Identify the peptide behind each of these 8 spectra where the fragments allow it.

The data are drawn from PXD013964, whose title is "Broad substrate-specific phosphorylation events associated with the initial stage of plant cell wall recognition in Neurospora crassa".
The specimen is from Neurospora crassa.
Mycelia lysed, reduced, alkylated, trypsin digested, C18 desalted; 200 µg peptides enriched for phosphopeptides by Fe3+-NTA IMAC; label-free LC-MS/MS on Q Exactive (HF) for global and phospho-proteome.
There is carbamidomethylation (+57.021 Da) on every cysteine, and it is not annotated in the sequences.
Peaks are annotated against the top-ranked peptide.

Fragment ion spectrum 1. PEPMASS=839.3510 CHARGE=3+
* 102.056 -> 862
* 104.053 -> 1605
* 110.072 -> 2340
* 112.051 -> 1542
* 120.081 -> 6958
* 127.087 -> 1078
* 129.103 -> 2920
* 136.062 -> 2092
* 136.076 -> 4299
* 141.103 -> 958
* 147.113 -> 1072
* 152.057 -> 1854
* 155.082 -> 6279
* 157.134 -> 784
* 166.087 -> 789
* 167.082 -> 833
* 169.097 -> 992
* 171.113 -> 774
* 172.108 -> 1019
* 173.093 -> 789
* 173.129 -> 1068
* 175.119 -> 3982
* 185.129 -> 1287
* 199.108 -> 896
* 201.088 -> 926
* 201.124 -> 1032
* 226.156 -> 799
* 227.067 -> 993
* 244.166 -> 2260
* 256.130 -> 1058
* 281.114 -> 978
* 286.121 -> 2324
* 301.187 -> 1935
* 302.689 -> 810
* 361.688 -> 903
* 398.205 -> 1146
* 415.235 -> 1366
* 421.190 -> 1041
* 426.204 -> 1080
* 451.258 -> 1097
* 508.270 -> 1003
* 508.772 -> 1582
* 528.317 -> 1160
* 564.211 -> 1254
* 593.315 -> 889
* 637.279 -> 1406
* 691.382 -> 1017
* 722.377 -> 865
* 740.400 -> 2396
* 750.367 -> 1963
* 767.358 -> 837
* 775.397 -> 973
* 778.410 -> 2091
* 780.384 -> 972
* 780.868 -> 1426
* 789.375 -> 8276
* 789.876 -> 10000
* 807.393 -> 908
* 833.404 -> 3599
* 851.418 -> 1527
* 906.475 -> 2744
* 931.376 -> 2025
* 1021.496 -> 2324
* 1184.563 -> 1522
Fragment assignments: M immonium (104.053), y1-H2O (129.103), Y immonium (136.076), y1 (147.113), y2-H2O (226.156), y2 (244.166), internal PGM (286.121), y3 (301.187), y4-NH3 (398.205), y4 (415.235), y5 (528.317), b9-NH3 2+ (564.211), y6 (691.382), y7 (778.410), y16-H3PO4 2+ (833.404), y9 (906.475), y10 (1021.496), y11 (1184.563)
Top hit: NSRNNS[Phospho]IT[Phospho]PGMYDGASYLNGPK, 0.60 / NS[Phospho]RNNSIT[Phospho]PGMYDGASYLNGPK, 0.35

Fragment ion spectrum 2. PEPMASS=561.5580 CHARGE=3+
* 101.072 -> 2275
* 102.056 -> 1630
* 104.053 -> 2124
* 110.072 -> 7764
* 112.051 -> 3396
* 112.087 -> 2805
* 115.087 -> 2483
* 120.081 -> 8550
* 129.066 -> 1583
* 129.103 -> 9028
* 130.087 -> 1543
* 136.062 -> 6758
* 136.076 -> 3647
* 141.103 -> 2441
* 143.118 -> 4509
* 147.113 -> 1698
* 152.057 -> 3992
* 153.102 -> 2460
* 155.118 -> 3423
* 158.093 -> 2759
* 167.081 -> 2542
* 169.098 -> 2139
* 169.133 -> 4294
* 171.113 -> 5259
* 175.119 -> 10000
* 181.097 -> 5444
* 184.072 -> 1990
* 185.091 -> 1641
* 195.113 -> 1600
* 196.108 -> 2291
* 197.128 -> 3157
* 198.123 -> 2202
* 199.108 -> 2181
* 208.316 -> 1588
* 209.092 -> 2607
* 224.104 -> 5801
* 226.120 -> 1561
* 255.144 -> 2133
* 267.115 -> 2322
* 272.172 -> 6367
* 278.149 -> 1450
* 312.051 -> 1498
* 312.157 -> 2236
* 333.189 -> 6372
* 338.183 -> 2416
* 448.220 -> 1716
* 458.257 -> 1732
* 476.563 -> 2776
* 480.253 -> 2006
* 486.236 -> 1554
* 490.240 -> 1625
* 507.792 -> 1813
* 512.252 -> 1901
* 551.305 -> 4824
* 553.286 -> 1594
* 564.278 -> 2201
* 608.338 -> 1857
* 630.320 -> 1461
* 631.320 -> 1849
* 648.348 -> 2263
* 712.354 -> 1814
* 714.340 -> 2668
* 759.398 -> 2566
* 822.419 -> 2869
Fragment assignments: R-NH3 immonium (112.087), y1-NH3 (158.093), y1 (175.119), y3 (333.189), y4 (448.220), y8 2+ (458.257), y9 2+ (507.792), y10 2+ (551.305), y11 2+ (631.320), y7 (759.398)
Top hit: S[Phospho]S[Phospho]SCSVRPTLDTGR, 0.35 / S[Phospho]SS[Phospho]CSVRPTLDTGR, 0.30 / SS[Phospho]S[Phospho]CSVRPTLDTGR, 0.30

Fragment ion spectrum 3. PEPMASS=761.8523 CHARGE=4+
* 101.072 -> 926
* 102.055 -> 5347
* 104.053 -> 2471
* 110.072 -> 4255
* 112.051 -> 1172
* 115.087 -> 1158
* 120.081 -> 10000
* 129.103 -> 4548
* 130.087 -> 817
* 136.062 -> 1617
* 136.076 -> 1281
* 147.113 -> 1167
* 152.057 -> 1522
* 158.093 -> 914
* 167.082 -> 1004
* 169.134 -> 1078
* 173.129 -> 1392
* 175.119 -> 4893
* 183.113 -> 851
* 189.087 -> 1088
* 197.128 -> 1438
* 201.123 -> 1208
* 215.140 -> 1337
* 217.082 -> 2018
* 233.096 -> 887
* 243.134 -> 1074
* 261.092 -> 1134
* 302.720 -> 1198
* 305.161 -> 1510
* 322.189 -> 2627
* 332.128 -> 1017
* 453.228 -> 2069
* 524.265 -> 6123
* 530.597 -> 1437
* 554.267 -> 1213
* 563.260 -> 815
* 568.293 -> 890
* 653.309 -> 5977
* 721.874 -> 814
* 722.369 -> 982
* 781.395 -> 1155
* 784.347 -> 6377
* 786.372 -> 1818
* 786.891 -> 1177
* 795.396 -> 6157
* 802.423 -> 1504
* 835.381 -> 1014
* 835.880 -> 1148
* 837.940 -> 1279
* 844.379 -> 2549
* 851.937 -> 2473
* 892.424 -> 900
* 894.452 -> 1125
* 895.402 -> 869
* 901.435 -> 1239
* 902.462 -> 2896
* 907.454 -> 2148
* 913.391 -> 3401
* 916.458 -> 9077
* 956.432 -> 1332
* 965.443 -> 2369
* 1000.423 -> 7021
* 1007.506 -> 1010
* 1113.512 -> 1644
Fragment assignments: -
Top hit: no peptide assigned

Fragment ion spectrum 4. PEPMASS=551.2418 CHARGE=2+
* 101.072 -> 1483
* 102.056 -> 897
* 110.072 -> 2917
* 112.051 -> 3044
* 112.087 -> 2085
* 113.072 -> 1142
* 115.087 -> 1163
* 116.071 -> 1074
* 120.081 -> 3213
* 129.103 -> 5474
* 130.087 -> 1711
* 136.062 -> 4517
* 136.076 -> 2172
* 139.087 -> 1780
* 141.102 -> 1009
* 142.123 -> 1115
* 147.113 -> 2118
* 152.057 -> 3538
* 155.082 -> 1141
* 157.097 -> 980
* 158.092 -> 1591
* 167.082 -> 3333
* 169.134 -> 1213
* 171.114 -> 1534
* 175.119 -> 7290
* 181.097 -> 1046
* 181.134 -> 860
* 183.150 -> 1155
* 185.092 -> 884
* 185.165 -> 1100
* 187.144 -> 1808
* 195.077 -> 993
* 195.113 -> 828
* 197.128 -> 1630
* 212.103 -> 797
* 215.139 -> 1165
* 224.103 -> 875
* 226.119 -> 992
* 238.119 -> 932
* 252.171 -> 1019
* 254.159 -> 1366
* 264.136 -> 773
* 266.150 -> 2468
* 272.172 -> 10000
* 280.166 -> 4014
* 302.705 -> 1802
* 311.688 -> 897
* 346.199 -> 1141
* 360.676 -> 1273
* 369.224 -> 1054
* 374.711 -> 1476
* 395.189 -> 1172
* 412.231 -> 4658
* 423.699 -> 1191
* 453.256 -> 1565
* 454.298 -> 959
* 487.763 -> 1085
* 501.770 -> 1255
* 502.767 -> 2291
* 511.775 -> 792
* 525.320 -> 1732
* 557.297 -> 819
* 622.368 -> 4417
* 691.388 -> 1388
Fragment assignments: R-NH3 immonium (112.087), y1-NH3 (158.092), y1 (175.119), a2 (187.144), b2-H2O (197.128), b2 (215.139), y2-H2O (254.159), y2 (272.172), y6-H3PO4 2+ (311.688), y6 2+ (360.676), y7-H3PO4 2+ (395.189), y4-H3PO4 (412.231), y5-H3PO4 (525.320), y6-H3PO4 (622.368)
Top hit: LTS[Phospho]PLAS[Phospho]PR, 0.95
Molecular formula: C41H74N12O19P2
Order taken from the database: L1-T2, P4-S7

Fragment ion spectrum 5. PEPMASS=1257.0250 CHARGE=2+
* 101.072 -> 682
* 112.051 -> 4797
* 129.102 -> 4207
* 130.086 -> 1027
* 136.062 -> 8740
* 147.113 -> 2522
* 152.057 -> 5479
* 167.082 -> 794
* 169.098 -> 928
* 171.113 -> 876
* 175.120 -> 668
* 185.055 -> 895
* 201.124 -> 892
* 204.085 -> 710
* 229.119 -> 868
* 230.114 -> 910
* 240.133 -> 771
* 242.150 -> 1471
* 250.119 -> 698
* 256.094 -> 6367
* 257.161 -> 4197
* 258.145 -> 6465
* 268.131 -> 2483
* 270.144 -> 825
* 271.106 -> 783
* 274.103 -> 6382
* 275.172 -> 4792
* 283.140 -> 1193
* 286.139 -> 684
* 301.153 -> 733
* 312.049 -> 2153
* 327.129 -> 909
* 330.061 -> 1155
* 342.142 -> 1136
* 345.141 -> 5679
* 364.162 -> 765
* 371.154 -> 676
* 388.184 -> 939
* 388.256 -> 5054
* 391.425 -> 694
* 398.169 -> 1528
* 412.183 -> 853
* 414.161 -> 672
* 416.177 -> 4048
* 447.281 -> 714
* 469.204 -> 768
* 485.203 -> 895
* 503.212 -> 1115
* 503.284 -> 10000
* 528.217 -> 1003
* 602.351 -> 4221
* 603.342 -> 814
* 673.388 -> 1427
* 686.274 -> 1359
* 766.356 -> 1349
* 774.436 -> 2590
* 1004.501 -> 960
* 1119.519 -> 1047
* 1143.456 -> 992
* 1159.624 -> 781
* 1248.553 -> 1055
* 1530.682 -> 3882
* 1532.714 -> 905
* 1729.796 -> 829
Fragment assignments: -
Top hit: unidentified

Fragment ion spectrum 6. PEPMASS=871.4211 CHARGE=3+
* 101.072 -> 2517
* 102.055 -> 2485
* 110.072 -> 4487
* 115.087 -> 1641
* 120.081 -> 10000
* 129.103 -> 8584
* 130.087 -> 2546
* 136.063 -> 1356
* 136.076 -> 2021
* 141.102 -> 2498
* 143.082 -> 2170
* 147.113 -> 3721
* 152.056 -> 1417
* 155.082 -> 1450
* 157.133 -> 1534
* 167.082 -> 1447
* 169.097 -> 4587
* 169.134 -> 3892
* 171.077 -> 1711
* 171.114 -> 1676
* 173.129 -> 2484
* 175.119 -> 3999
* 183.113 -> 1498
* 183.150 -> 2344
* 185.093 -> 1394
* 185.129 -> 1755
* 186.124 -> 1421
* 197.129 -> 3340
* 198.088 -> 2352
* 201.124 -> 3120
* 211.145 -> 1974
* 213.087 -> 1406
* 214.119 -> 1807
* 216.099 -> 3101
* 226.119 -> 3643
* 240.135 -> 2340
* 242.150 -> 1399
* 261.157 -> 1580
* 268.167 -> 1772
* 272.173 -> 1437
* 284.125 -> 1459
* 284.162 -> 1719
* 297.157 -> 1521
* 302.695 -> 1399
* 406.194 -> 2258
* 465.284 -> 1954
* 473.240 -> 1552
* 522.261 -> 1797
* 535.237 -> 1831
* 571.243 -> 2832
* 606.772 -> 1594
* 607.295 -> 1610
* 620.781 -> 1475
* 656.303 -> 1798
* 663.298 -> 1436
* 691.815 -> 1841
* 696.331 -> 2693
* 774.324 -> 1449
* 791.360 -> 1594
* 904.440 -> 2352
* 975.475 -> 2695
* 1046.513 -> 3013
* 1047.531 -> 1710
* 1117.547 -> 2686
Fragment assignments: Q immonium (101.072), E immonium (102.055), y1-H2O (129.103), y1-NH3 (130.087), y1 (147.113), internal AAA (214.119), internal VAA (242.150), y4 (406.194), b10-H3PO4 2+ (522.261), y5 (535.237), b10 2+ (571.243), b11 2+ (620.781), b12 2+ (656.303), y6 (663.298), b13 2+ (691.815), y7-NH3 (774.324), y7 (791.360), y8 (904.440), y9 (975.475), y10 (1046.513), y10 M+1 (1047.531), y11 (1117.547)
Top hit: RKS[Phospho]MTNTGANVAALAAALQQESGDK, 0.45 / RKSMT[Phospho]NTGANVAALAAALQQESGDK, 0.30 / RKSMTNT[Phospho]GANVAALAAALQQESGDK, 0.25

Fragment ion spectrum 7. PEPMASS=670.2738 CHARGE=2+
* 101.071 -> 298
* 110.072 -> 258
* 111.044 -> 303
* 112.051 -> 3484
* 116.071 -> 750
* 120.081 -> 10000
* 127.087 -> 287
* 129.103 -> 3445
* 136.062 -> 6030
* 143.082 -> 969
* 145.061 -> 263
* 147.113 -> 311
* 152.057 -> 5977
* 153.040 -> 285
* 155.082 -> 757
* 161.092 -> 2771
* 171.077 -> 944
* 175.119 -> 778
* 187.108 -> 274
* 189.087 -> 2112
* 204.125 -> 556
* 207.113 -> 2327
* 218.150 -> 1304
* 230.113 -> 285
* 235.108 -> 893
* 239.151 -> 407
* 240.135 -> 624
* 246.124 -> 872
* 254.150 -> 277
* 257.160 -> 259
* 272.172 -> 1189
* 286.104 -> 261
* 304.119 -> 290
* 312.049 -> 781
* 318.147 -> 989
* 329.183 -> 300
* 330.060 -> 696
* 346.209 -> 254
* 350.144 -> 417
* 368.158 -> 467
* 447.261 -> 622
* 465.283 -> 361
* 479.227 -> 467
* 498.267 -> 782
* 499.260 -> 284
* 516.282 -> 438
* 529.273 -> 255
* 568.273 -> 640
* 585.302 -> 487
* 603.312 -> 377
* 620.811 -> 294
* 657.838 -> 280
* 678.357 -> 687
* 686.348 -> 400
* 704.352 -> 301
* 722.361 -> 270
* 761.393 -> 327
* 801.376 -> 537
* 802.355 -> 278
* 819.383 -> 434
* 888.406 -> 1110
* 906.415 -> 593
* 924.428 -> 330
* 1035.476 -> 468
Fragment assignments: Q immonium (101.071), F immonium (120.081), a2 (161.092), b2-H2O (171.077), b2 (189.087), y2 (218.150), internal SDT-H2O (286.104), internal SDT (304.119), b3-H2O (318.147), y3-NH3 (329.183), y3 (346.209), y4 (447.261), y5-H3PO4 (516.282), y6-H3PO4 (603.312), y7-H3PO4 (704.352), y8-H3PO4 (819.383), y9-H3PO4 (906.415)
Top hit: TSFSDTSS[Phospho]TQKA, 0.60 / TSFSDTS[Phospho]STQKA, 0.15 / TSFSDT[Phospho]SSTQKA, 0.05 / TSFS[Phospho]DTSSTQKA, 0.05

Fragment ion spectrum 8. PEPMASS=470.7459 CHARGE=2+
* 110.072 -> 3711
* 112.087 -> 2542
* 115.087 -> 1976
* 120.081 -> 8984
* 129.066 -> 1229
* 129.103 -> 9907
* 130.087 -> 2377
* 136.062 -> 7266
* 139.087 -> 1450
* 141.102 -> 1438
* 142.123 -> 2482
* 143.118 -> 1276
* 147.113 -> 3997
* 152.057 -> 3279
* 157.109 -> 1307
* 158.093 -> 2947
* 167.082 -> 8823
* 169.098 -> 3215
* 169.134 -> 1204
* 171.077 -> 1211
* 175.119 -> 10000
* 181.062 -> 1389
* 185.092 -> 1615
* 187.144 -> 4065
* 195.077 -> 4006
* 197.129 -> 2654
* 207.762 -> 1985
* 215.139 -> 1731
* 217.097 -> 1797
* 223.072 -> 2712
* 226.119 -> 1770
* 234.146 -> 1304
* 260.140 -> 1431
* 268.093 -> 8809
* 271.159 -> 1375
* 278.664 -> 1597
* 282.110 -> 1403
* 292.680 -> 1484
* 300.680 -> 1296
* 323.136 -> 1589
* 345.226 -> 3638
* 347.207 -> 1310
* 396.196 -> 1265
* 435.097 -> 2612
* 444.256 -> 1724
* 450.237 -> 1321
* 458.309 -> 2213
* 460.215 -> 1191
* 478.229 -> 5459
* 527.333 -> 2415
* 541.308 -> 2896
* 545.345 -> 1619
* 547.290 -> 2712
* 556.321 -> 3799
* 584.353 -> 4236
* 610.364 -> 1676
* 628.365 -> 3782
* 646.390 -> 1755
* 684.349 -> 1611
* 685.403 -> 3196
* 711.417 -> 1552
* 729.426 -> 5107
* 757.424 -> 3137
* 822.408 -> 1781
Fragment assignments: R-NH3 immonium (112.087), y1-H2O (157.109), y1-NH3 (158.093), y1 (175.119), a2 (187.144), b2-H2O (197.129), b2 (215.139), y3 (345.226), y4 (458.309), y5-H3PO4 (527.333), y6-H3PO4 (628.365), y7-H3PO4 (729.426)
Top hit: ITTS[Phospho]LGLR, 0.55 / ITT[Phospho]SLGLR, 0.25 / IT[Phospho]TSLGLR, 0.20